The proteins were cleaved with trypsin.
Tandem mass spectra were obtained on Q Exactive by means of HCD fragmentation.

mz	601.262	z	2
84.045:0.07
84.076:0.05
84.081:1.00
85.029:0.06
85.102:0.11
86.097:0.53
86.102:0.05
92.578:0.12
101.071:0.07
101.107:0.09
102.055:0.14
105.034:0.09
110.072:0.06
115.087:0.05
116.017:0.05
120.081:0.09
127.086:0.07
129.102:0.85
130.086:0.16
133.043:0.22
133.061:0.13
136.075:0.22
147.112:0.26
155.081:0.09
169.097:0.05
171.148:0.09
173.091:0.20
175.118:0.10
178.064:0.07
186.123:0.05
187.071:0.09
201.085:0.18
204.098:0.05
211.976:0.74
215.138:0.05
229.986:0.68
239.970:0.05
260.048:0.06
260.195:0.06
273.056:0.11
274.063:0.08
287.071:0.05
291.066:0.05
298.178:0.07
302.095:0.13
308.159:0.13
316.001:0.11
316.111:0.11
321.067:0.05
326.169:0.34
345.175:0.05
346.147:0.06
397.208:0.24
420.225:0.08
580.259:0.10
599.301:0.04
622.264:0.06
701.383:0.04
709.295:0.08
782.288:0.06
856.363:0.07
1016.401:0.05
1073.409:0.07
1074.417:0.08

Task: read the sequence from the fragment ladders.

The precursor m/z of 601.262 at charge 2+ translates to a neutral mass of 1200.509 Da.

The y series is read from the C-terminus and starts from water plus a proton (19.018):
y1 147.112: +128.094 = K
y2 260.195: +113.083 = L/I
y3 420.225: +160.030 = C(+57.02)
y4 580.259: +160.034 = C(+57.02)
y5 709.295: +129.036 = E
y6 856.363: +147.068 = F
y7 1016.401: +160.038 = C(+57.02)
y8 1073.409: +57.008 = G
From: last y ion; to: whole peptide (MH+); difference: 128.11 = K

Here is the b series, read from the N-terminus and starting from a proton (1.007):
b2 186.123: +185.116 = a gap (could be G + K, in either order)
b ion 622.264: +436.141 = a gap, not read here
b ion 782.288: +160.024 = C(+57.02)
Remaining mass between the last b ion and MH+ - H2O: 401.22 = a gap, not read here

KGC(cam)FEC(cam)C(cam)IK, calculated mass 1200.509 Da, is the peptide that was matched. These steps cannot tell L from I.

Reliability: 99%
Fragment matches: 84.05 (imm(E-H2O)) | 84.08 (imm(K-NH3)) | 86.10 (imm(L/I)) | 101.11 (a1) | 102.06 (imm(E)) | 120.08 (imm(F)) | 129.10 (y1-H2O) | 130.09 (y1-NH3) | 133.04 (imm(C(cam))) | 147.11 (y1) | 169.10 (b2-NH3) | 186.12 (b2) | 260.20 (y2) | 346.15 (y5-H2O²⁺) | 420.23 (y3) | 580.26 (y4) | 622.26 (b5) | 709.30 (y5) | 782.29 (b6) | 856.36 (y6) | 1016.40 (y7) | 1073.41 (y8) | 1074.42 (y8 isotope)